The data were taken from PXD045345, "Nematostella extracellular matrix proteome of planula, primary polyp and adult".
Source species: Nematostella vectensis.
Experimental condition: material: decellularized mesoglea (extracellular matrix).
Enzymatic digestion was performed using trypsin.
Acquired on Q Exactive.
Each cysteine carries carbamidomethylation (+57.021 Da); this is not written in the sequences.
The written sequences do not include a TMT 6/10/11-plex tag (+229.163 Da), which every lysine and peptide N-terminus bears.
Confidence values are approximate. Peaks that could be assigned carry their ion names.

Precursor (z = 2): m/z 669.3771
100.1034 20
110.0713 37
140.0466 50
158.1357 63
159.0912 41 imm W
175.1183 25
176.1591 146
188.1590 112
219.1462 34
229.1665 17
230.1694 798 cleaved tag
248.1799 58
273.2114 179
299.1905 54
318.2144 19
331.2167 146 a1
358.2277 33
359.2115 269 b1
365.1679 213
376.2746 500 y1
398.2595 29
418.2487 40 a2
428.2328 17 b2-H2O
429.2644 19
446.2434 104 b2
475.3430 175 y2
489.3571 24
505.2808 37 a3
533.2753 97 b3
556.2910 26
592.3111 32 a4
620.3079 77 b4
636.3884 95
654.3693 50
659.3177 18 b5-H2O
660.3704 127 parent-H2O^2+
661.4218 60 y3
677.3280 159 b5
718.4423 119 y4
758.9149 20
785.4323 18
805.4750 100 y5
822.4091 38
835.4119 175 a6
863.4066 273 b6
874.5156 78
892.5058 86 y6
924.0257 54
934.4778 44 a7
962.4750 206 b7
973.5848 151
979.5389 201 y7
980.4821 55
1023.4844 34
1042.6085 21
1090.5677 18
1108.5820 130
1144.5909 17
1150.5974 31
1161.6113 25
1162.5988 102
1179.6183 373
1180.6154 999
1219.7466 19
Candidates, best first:
1. ESSSGWVK | 99%
Modifications: only the fixed ones | Monoisotopic mass: 1336.7393 Da | Explained intensity: 53% | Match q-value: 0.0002 | Organism: Nematostella vectensis | Stretches of unproven order: none